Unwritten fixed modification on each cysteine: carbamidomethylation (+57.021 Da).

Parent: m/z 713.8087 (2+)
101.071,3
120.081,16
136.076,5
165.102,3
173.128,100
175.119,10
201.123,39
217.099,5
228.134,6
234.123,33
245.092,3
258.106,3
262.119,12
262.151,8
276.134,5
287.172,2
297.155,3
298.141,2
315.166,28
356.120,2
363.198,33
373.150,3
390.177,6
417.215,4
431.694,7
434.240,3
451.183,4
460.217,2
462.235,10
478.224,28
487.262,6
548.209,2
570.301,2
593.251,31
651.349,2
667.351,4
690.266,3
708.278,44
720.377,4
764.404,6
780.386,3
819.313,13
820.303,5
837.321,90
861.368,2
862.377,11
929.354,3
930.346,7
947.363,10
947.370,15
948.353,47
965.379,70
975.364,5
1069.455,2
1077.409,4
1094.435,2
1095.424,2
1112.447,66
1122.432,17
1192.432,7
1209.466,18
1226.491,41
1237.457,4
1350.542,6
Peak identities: 175.119 y_1 +R; 262.151 y_2 +S; 363.198 y_3 +T; 478.224 y_4 +D; 593.251 y_5 +D; 708.278 y_6 +D; 837.321 y_7 +E; 965.379 y_8 +Q; 1112.447 y_9 +F; 1226.491 y_10 +N; 201.123 b_2 +SL; 315.166 b_3 +N; 462.235 b_4 +F; 460.217 y_4-H2O; 690.266 y_6-H2O; 819.313 y_7-H2O; 947.370 y_8-H2O; 948.353 y_8-NH3; 1094.435 y_9-H2O; 1095.424 y_9-NH3; 548.209 y_9-NH3²⁺; 1209.466 y_10-NH3; 297.155 b_3-H2O; 298.141 b_3-NH3; 173.128 a_2; 287.172 a_3; 434.240 a_4; 228.134 internal-LN; 234.123 internal-NF-CO; 258.106 internal-QE; 262.119 internal-NF; 276.134 internal-FQ; 390.177 internal-NFQ; 101.071 immonium Q; 120.081 immonium F
Peptide candidates:
- SLNFQEDDDTSR [0.99]
Formula: C57H87N17O26 | Precursor error: +1.4 ppm | Bond coverage: 10 of 11 | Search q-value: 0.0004

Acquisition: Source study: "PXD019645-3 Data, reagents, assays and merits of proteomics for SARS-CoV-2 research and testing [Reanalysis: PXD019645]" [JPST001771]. The study provides deep proteomes of cell line models used in SARS-CoV-2 research (Calu-3, Caco-2, ACE2-transfected A549, Vero E6) and follows proteome changes upon SARS-CoV-2 infection of Vero E6 cells. It also builds spectral libraries for DIA and PRM assays of viral proteins. Recorded for this sample: material: cells. Proteins were subjected to digestion with trypsin. The instrument was Orbitrap Fusion Lumos.